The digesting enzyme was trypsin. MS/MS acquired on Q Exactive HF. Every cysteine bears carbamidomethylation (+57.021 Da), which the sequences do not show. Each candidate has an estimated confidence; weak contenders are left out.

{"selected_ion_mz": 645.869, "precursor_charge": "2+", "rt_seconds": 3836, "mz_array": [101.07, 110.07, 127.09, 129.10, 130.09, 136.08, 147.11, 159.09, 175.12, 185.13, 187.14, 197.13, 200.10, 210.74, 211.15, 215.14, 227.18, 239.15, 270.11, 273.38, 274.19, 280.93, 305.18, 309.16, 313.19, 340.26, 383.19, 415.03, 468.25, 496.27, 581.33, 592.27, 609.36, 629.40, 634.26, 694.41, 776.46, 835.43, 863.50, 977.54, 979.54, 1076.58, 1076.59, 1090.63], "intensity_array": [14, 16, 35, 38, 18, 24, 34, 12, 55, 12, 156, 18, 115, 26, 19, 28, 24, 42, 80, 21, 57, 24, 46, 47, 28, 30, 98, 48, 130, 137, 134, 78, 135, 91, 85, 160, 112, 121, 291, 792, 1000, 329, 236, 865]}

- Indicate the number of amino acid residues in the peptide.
  A total of 12 residues.

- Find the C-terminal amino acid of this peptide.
  Lysine (K).

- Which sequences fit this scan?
  TLPGDLLLYSAK
Match probability: 99%
Alternatives: none found

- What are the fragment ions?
  129.10,y1-H2O
130.09,y1-NH3
136.08,Y immonium
147.11,y1
187.14,a2
197.13,b2-H2O
215.14,b2
270.11,int. PGD
305.18,y3
340.26,int. LLL
383.19,int. LPGD
468.25,y4
496.27,int. PGDLL
581.33,y5
609.36,int. PGDLLL
694.41,y6
979.54,y9
1076.59,y10
Probable co-eluting peptide: AQLNSFLLEVR/2 at m/z 645.36, with y1 175.12, b2 200.10, y2 274.19, y5 629.40, y7 863.50, y8 977.54, y9 1090.63